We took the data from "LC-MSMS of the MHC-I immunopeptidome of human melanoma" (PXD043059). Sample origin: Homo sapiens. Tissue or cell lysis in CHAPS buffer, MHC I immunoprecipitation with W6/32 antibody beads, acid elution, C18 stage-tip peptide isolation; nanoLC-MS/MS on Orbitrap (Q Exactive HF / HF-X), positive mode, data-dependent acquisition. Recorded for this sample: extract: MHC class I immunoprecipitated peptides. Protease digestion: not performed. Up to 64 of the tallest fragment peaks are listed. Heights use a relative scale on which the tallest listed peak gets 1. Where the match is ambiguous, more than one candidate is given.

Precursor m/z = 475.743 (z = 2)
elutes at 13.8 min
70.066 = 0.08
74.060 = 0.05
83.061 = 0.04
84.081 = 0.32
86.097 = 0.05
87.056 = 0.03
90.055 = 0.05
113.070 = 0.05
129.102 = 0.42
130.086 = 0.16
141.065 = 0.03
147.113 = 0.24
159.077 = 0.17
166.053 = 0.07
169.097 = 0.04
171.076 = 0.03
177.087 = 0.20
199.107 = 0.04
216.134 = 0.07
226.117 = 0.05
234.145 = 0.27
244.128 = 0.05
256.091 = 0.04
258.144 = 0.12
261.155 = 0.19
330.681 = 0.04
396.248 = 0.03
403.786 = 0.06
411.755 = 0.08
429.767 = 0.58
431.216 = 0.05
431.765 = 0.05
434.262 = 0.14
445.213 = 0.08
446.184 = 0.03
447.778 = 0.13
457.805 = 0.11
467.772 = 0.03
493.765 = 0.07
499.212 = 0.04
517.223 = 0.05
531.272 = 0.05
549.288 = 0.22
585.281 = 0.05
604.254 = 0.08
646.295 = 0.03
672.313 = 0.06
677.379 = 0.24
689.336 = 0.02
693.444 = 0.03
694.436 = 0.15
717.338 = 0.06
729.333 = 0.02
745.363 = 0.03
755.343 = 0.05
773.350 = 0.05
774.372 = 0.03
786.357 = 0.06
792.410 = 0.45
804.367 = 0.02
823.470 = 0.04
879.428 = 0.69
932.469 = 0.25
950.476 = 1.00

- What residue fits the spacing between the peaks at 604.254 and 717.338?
  Observed 113.084, residue mass 113.084, matched to leucine or isoleucine (L/I).

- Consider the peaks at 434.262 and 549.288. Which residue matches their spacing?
  The gap is 115.026, which matches aspartate (D), residue mass 115.027.

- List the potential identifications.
  ASDKDSLSK [high, 99%]

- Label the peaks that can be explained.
  y_1+ = 147.113, y_2+ = 234.145, y_4+ = 434.262, y_5+ = 549.288, y_6+ = 677.379, y_7+ = 792.410, y_8+ = 879.428, b_2+ = 159.077, b_5+ = 517.223, b_6+ = 604.254, b_7+ = 717.338, b_8+ = 804.367, y_1-H2O+ = 129.102, y_1-NH3+ = 130.086, y_2-H2O+ = 216.134, y_5-H2O+ = 531.272, y_6-NH3++ = 330.681, y_8-H2O++ = 431.216, b_2-H2O+ = 141.065, b_3-H2O+ = 256.091, b_5-H2O+ = 499.212, b_8-H2O+ = 786.357, parent+ = 950.476, int(SDKD) = 446.184, immonium K-NH3 = 84.081, immonium L/I = 86.097

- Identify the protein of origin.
  Protein PRRC2C (PRRC2C, Q9Y520), residues 1275 to 1283.

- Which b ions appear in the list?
  b2, b5, b6, b7 and b8.

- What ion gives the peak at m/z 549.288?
  The peak at m/z 549.288 comes from y_5+, that is, the last 5 residues (DSLSK), charge 1+.